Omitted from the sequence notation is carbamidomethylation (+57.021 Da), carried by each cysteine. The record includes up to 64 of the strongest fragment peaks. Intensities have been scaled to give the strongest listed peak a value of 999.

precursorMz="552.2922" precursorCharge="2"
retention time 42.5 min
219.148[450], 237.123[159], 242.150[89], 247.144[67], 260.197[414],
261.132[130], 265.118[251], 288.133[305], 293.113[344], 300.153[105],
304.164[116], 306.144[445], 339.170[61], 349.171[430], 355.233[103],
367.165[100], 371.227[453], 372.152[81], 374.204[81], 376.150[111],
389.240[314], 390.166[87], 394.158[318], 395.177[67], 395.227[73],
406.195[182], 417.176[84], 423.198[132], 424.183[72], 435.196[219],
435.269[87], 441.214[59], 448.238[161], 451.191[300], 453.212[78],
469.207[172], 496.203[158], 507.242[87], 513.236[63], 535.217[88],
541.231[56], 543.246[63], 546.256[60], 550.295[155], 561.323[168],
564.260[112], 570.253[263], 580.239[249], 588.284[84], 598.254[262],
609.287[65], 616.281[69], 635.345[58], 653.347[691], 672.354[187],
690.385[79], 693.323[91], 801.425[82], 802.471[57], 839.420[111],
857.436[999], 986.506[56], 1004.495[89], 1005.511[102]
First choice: VFGFTYELK
Probability correct: 99%
Cleavages seen: 6 of 8
Neutral mass: 1102.570 Da
Peak identities:
- 219.15: a2
- 247.14: b2
- 260.20: y2
- 288.13: int(GFT-H2O)
- 304.16: b3
- 306.14: int(GFT)
- 371.23: y3-H2O
- 376.15: int(TYE-H2O)
- 389.24: y3
- 394.16: int(TYE)
- 406.20: int(YEL)
- 453.21: int(FGFT)
- 469.21: int(GFTY)
- 507.24: int(TYEL)
- 635.35: y5-H2O
- 653.35: y5
- 839.42: y7-H2O
- 857.44: y7
- 986.51: y8-H2O
- 1004.50: y8

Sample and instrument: The sample derives from Arabidopsis thaliana. Digestion of the proteins employed trypsin. The mass spectrometer was maXis.